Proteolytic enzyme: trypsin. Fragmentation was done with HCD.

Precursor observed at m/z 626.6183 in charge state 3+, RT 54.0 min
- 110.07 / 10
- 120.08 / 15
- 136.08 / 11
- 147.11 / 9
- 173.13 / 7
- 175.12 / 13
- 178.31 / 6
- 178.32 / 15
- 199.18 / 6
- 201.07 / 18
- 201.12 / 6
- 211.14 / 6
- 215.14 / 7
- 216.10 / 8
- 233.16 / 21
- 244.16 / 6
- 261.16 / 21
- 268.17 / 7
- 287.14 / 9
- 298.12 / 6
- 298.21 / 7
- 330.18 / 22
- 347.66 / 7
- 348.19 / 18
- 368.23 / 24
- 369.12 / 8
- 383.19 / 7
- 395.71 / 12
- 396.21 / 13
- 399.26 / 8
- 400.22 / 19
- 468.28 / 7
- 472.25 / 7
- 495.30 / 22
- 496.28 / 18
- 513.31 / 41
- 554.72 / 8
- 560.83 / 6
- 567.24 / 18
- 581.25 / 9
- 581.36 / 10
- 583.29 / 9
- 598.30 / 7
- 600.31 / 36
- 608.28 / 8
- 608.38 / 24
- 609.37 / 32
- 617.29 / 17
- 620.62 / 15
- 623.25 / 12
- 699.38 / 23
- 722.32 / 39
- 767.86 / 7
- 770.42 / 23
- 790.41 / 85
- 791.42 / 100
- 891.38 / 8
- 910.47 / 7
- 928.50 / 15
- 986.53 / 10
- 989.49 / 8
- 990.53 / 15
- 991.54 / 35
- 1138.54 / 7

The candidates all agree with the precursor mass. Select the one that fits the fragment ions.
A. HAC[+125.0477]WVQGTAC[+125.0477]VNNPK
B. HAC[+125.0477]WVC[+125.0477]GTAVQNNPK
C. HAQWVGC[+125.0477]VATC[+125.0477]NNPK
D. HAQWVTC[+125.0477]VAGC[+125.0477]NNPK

The answer is B. The number of matched b and y ions is 5 for A, 10 for B, 3 for C and 3 for D.

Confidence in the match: 99%
Peak annotations: 722.32 = b5; 600.31 = y5; 699.38 = y6; 770.42 = y7; 400.22 = int. TAVQ; 620.62 = prec-H2O^3; 928.50 = y9; 623.25 = b4; 110.07 = imm(H); 583.29 = y5-NH3; 147.11 = y1; 581.25 = b9-H2O^2; 554.72 = b8^2; 910.47 = y9-H2O; 1138.54 = y10-H2O; 472.25 = y4; 244.16 = y2